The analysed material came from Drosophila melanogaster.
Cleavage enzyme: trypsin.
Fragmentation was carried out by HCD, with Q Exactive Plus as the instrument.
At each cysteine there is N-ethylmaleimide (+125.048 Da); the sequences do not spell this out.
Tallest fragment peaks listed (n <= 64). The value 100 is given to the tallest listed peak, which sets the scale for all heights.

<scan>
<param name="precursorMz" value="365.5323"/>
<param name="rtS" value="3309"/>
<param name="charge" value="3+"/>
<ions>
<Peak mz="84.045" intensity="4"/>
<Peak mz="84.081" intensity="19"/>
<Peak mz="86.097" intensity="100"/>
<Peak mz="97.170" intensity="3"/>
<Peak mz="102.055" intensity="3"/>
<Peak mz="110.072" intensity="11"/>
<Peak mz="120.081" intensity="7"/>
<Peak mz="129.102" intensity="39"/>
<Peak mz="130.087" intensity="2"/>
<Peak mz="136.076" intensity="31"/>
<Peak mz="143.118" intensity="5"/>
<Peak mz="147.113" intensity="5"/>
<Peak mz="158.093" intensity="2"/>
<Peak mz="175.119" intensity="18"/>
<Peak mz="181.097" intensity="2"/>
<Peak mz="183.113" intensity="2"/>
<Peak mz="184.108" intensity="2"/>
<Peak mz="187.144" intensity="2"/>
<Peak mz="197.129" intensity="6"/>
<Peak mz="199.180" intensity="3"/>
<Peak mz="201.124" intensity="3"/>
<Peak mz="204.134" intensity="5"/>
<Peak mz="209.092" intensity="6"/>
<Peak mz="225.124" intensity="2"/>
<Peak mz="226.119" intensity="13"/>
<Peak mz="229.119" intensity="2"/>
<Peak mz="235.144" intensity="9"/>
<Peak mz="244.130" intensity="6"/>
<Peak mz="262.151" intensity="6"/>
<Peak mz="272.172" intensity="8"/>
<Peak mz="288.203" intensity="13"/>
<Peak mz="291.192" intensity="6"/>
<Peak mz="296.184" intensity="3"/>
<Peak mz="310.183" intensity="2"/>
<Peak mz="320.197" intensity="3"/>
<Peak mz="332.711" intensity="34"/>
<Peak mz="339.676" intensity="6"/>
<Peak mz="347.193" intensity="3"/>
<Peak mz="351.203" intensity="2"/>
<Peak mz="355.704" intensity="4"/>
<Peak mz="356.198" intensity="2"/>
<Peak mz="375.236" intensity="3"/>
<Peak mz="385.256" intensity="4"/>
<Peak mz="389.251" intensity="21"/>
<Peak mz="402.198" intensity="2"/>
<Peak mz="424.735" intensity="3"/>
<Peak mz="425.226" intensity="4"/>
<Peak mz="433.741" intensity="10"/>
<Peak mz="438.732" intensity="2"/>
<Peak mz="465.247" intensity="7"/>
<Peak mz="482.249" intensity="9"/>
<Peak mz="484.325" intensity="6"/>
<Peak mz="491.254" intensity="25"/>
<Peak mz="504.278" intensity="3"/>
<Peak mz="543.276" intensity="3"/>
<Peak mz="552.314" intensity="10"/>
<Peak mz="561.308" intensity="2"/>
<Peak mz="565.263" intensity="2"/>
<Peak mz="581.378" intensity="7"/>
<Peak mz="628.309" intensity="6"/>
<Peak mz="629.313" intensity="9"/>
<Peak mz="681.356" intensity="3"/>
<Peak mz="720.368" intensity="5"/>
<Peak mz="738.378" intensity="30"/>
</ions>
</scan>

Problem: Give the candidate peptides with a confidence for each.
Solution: LDKGEYTIR (confident)

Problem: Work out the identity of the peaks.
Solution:
175.119  y1
288.203  y2
389.251  y3
552.314  y4
681.356  y5
738.378  y6
433.741  y7^2+
491.254  y8^2+
229.119  b2
543.276  b5
158.093  y1-17
720.368  y6-18
424.735  y7-18^2+
425.226  y7-17^2+
482.249  y8-18^2+
201.124  a2
244.130  int. DK
84.045  imm E-18
84.081  imm K-17
86.097  imm L/I
102.055  imm E
136.076  imm Y

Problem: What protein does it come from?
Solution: Tripeptidyl-peptidase 2 (TppII, Q9V6K1), residues 996 to 1004.